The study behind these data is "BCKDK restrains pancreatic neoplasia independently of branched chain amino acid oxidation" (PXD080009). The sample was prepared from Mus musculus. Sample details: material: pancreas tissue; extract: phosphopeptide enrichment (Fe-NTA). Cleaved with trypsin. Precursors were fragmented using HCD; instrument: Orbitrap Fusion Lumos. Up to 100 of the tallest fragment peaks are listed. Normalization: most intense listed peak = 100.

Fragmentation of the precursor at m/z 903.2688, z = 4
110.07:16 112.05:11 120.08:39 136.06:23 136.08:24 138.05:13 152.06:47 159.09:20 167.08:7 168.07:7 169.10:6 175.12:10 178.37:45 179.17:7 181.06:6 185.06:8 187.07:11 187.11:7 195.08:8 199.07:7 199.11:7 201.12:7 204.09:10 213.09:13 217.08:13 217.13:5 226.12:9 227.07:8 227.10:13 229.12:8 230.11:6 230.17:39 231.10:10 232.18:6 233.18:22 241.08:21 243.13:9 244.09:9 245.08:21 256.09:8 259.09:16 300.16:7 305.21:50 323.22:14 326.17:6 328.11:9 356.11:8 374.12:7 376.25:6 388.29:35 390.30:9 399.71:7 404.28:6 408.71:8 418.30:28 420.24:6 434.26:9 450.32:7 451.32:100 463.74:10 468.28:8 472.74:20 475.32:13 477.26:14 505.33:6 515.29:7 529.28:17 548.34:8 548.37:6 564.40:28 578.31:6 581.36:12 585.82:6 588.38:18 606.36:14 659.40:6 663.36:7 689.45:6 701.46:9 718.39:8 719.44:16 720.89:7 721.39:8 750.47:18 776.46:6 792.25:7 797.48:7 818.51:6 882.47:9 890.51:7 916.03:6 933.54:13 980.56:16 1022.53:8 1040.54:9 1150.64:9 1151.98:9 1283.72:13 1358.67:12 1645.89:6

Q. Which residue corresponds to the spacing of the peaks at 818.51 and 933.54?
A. The difference is 115.03, which corresponds to aspartate (D), residue mass 115.03.

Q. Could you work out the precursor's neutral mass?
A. Result 3609.046 Da; calc: (m/z − 1.00728) × 4.

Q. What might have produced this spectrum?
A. [TMTpro]-LGMIVDK[TMTpro]IDADK[TMTpro]DGFVTEGELK[TMTpro]
Confidence in the match: firm

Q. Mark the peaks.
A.
ion	m/z
y1	451.32
cleaved tag	305.21
immonium F	120.08
b1	418.30
y2	564.40
y4	750.47
b4	719.44
y6	980.56
b3	606.36
b6	933.54
y9	1283.72
b2	475.32
a1	390.30
b11 2+	890.51
int DK[TMTpro]D	663.36
b9 2+	797.48
int IDA	300.16
b13 3+	776.46
b5	818.51
y11 2+	916.03

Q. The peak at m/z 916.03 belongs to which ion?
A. m/z 916.03 is labelled y11 2+, which refers to the last 11 residues (KDGFVTEGELK), charge 2+.

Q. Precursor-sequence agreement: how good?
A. The theoretical value, m/z 903.2693, yields a relative error of -0.6 ppm.

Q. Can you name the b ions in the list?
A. b1, b2, b3, b4, b5, b6, b9, b11 and b13.